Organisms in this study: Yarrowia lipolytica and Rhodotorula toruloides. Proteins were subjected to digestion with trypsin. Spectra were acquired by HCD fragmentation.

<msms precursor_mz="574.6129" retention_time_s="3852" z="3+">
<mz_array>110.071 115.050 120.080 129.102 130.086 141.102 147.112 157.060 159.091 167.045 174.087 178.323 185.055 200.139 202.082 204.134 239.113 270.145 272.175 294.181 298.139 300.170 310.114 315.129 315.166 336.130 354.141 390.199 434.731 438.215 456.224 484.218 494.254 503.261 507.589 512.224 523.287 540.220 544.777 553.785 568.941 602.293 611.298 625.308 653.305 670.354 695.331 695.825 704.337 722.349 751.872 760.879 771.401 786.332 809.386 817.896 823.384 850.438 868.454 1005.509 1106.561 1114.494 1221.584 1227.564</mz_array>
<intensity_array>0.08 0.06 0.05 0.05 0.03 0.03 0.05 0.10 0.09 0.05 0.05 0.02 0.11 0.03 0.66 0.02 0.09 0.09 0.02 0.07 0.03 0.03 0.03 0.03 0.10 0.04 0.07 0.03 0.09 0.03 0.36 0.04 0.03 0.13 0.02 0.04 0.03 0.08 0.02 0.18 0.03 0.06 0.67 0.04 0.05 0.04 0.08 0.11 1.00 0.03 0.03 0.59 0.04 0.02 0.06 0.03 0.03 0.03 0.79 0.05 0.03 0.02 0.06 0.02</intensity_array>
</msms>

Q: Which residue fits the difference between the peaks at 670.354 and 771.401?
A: The gap amounts to 101.047; the matching residue is threonine (T) at residue mass 101.048.

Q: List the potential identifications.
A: SNLWDTHPTFTQFK
Probability correct: 0.99
Next best: none

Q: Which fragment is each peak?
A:
ion	m/z
y11++	704.337
y7+	868.454
y10++	611.298
b2+	202.082
y12++	760.879
y9++	553.785
y8++	503.261
b2-NH3+	185.055
y11-NH3++	695.825
b3+	315.166
int. TH	239.113
immonium W	159.091
y7++	434.731
immonium H	110.071
y11-H2O++	695.331
int. WDTH	540.220
int. DTH	354.141
y2+	294.181
y10-H2O++	602.293
y13-NH3++	809.386
y10+	1221.584
y8+	1005.509
immonium F	120.080
y1+	147.112
a2+	174.087
y1-H2O+	129.102
y6+	771.401
y5+	670.354
int. DTH-H2O	336.130
b4-NH3+	484.218
y12-H2O++	751.872
y13++	817.896
y7-H2O+	850.438
y4+	523.287
parent-NH3+++	568.941
int. PTFTQF	722.349
b3-NH3+	298.139
y9+	1106.561
y1-NH3+	130.086
int. LW	300.170
y8-H2O++	494.254
int. LW-CO	272.175
y9-H2O++	544.777
y12+++	507.589